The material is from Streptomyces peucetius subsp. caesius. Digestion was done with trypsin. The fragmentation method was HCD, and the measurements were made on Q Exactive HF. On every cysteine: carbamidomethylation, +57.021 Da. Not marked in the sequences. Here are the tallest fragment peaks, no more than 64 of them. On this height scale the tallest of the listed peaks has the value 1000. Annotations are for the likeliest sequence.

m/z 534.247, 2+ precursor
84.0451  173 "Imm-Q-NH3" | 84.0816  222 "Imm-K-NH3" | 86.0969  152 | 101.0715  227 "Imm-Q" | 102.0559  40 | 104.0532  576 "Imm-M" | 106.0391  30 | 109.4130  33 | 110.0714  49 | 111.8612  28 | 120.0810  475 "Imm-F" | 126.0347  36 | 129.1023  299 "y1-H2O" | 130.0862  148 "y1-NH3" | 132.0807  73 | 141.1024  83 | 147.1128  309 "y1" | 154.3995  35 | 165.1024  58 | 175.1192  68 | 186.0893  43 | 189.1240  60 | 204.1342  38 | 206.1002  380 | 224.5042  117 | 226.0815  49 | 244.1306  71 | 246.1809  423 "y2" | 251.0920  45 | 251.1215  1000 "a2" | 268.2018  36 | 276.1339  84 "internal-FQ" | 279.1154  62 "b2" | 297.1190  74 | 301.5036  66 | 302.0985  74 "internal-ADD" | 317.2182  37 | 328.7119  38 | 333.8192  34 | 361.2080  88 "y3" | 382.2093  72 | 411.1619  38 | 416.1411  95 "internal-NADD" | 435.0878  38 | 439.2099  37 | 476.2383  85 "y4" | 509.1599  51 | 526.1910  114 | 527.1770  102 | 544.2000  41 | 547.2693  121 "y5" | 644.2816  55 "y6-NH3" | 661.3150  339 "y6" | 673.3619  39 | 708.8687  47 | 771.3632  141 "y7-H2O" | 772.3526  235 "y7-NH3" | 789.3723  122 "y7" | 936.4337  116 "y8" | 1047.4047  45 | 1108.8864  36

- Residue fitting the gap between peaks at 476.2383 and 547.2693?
  gap=71.0310; residue=alanine (A); residue mass=71.0371

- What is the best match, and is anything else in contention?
  MFQNADDVK
Confidence: very strong